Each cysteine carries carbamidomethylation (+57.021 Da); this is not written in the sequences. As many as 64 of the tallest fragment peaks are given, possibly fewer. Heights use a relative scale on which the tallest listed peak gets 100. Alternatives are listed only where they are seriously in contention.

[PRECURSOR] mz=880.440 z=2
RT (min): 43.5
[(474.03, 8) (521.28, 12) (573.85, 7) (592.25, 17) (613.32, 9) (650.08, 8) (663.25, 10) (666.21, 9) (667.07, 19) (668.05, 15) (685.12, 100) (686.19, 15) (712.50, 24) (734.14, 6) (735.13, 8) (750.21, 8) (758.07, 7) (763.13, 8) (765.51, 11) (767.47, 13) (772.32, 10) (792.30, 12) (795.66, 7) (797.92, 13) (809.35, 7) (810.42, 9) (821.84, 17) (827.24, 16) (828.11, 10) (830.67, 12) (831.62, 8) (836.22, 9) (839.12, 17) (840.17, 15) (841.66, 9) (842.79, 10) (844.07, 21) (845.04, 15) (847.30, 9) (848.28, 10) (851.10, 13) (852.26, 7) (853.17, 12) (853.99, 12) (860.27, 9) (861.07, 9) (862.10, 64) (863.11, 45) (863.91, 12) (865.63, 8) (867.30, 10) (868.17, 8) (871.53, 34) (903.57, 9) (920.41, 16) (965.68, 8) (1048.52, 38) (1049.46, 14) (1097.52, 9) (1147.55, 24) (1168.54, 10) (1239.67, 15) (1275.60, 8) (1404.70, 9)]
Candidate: LLEEQVQQEAASSAEK, 0.99
Monoisotopic mass: 1758.8636 Da
Matched intensity: 29%
Bond coverage: 10 of 15
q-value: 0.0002
Observed mass: 1758.865 Da
Stretches of unproven order: S12-K16
Peaks accounted for:
* 521.28 = y5
* 592.25 = y6
* 663.25 = y7
* 792.30 = y8
* 920.41 = y9
* 1048.52 = y10
* 1147.55 = y11
* 1275.60 = y12
* 1404.70 = y13
* 767.47 = y14++
* 613.32 = b5
* 712.50 = b6
* 1097.52 = b9
* 1168.54 = b10
* 1239.67 = b11
* 871.53 = prec-H2O++
* 1049.46 = y10 isotope

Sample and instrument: Proteins were digested with trypsin. Fragmentation: CID. Fragments were measured at unit resolution, so match them within 0.5 m/z.